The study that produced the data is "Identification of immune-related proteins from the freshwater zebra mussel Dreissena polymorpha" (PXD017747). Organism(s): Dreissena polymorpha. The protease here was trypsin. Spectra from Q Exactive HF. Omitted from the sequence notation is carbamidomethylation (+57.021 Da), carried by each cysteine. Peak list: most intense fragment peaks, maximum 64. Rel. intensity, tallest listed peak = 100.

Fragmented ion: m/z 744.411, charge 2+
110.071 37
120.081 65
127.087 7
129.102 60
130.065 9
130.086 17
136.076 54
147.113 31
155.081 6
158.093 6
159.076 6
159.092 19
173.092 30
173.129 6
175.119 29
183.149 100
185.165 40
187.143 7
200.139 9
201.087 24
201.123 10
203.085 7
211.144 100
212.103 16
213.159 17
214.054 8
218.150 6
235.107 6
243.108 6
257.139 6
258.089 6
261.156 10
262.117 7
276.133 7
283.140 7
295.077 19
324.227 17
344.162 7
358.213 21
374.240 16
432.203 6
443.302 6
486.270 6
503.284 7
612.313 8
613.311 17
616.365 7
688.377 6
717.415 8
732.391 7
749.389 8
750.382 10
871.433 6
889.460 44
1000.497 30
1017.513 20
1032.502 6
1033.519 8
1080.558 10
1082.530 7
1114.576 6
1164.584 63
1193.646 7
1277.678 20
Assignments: 147.11 is y1, 374.24 is y3, 503.28 is y4, 616.37 is y5, 717.42 is y6, 889.46 is y8, 1017.51 is y9, 1164.58 is y10, 1277.68 is y11, 211.14 is b2, 324.23 is b3, 1114.58 is b10, 129.10 is y1-H2O, 130.09 is y1-NH3, 1000.50 is y9-NH3, 183.15 is a2, 276.13 is int(FQ), 358.21 is int(PIF), 486.27 is int(PIFQ), 120.08 is immonium F
Best match: LPIFQGDTLEQVK
Confidence in the match: 0.99
PTMs: none | Monoisotopic mass: 1486.8031 Da | Explained intensity: 55% | Species: Dreissena polymorpha | Stretches of unproven order: L1-P2, G6-D7, Q11-V12